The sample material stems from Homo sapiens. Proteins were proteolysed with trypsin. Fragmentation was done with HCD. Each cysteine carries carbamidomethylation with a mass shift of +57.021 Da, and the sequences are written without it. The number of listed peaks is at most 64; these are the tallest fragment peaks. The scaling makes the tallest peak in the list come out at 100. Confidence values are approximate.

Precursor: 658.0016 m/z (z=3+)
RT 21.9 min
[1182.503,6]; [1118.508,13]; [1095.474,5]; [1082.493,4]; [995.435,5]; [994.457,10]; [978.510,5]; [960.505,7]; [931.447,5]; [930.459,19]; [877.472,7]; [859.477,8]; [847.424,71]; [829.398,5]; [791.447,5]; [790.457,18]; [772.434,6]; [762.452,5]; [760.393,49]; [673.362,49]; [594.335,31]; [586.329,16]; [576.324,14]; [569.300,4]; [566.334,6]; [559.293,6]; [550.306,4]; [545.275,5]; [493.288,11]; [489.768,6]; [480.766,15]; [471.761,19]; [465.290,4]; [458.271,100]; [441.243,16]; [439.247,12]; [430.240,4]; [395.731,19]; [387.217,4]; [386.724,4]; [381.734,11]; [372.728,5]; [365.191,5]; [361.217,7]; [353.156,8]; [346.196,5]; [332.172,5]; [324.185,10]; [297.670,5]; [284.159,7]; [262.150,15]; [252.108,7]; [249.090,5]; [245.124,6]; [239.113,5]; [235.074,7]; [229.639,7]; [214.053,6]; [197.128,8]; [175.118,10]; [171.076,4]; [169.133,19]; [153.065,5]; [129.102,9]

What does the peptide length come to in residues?
18 residues long.

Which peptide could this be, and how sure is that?
- KLNHTPVSTM(ox)SSSQPVSR (firm, 99%)

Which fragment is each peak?
y4 (458.271), y8 (847.424), y7 (760.393), y6 (673.362), b5 (594.335), y9-CH4SO (930.459), internal PV-CO (169.133), b7++ (395.731), b7 (790.457), y5 (586.329), y4-NH3 (441.243), b9-H2O++ (480.766), y2 (262.150), b5-H2O (576.324), b8++ (439.247), b4 (493.288), y9 (994.457), y1 (175.118), internal PV (197.128), internal NHT (353.156), b8-H2O (859.477), internal M(ox)S (235.074), internal NH (252.108), internal PVS (284.159), y4++ (229.639), y3 (361.217), b9++ (489.768), y2-NH3 (245.124), internal HT (239.113), b5++ (297.670), b6++ (346.196), internal LNH (365.191), internal TM(ox) (249.090), b8-H2O++ (430.240), b7-NH3++ (387.217), a4 (465.290), y5-NH3 (569.300), b7-H2O++ (386.724)

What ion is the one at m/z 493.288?
The peak at m/z 493.288 is b4: the first 4 residues (KLNH), charge 1+.